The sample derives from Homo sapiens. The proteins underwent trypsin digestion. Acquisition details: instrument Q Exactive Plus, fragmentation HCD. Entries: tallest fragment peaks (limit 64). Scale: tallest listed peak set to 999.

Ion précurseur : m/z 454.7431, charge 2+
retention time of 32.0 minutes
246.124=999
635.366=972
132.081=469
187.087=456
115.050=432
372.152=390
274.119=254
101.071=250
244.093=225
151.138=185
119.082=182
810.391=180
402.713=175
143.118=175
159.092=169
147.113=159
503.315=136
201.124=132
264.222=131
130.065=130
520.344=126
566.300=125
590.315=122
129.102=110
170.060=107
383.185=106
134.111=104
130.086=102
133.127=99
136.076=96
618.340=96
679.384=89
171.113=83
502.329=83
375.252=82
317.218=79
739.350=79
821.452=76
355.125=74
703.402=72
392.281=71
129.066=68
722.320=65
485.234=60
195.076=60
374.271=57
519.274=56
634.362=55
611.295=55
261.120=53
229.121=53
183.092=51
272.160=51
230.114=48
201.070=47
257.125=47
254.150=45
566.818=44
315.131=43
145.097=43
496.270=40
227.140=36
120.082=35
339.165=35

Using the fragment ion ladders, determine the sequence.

Precursor: m/z 454.7431; charge: 2+; neutral mass: 907.472 Da.

The y ions, taken from the C-terminus, build up from water plus a proton (19.018):
y1 151.138: +132.120 = K(+4.03)
y2 264.222: +113.084 = L/I
y3 392.281: +128.059 = Q
y4 520.344: +128.063 = Q
y5 635.366: +115.022 = D
y6 821.452: +186.086 = W
Step from the final y ion to the whole peptide (MH+): 87.03 = S

Spectrum assigned to SWDQQIK[Label:2H(4)] (calc. 907.470 Da). These steps cannot tell L from I.

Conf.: secure, 99%
Fragment assignments:
101.07 Q immonium
133.13 y1-H2O
134.11 y1-NH3
151.14 y1
159.09 W immonium
246.12 a2
264.22 y2
274.12 b2
372.15 int. DQQ
374.27 y3-H2O
375.25 y3-NH3
392.28 y3
402.71 y6-NH3++
485.23 int. DQQI
502.33 y4-H2O
503.32 y4-NH3
520.34 y4
618.34 y5-NH3
635.37 y5
821.45 y6